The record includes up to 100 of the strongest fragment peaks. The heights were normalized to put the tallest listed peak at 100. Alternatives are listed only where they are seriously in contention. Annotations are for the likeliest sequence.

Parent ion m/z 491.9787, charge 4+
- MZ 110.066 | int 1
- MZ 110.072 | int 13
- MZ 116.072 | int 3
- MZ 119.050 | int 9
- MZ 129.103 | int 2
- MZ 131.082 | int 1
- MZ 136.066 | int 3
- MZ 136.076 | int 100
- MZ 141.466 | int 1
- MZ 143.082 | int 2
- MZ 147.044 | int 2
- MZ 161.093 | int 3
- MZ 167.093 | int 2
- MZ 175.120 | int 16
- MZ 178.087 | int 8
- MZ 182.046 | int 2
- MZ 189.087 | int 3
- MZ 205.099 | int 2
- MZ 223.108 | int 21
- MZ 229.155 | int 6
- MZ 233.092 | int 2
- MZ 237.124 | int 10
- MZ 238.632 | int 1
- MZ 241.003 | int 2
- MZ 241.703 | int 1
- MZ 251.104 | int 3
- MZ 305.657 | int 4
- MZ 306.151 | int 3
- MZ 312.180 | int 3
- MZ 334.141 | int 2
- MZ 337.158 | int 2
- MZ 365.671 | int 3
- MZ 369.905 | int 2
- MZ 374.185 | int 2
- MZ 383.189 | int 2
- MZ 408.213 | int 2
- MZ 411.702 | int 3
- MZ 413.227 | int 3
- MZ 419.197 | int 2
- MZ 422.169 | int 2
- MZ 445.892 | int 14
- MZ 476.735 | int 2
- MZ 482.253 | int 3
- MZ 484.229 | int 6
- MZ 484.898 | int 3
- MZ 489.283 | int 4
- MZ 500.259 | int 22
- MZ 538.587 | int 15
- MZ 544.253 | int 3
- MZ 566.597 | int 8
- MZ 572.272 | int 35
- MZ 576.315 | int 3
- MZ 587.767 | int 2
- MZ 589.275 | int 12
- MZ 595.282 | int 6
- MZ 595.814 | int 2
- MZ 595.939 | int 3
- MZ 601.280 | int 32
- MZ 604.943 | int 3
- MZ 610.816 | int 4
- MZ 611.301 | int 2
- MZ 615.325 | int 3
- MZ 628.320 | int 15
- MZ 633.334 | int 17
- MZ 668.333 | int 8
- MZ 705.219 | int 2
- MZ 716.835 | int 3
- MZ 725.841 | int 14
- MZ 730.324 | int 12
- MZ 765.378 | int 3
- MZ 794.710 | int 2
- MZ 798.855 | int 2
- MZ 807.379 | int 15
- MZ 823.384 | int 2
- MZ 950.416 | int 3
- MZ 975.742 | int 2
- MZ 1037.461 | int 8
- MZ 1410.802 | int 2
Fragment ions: imm(H) at 110.072, imm(Y) at 136.076, internal-ST-28 at 161.093, y1 at 175.120, internal-ST at 189.087, a2 at 223.108, b2-18 at 233.092, b2 at 251.104, y5-18^2 at 305.657, y5-17^2 at 306.151, y2 at 312.180, b3-18 at 334.141, y6-18^2 at 374.185, y6^2 at 383.189, y7^2 at 411.702, y3 at 413.227, y11^3 at 445.892, y4-18 at 482.253, y12^3 at 484.229, y4 at 500.259, y13^3 at 538.587, y14^3 at 572.272, y15^3 at 601.280, y10^2 at 610.816, y5 at 628.320, y11^2 at 668.333, y12-18^2 at 716.835, y12^2 at 725.841, y6 at 765.378, y13-17^2 at 798.855, y13^2 at 807.379
Suggested sequence: YSTYDDRQ(+0.98)LGHQSTHR - high
PTMs: deamidation on Q8
Molecular formula: C82H121N27O30
Share of listed intensity explained: 68%
Species: Homo sapiens
Neutral mass: 1963.886 Da
Order taken from the database: R7-L9

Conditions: Source species: Homo sapiens. Enzyme: trypsin. Ion dissociation was performed by HCD.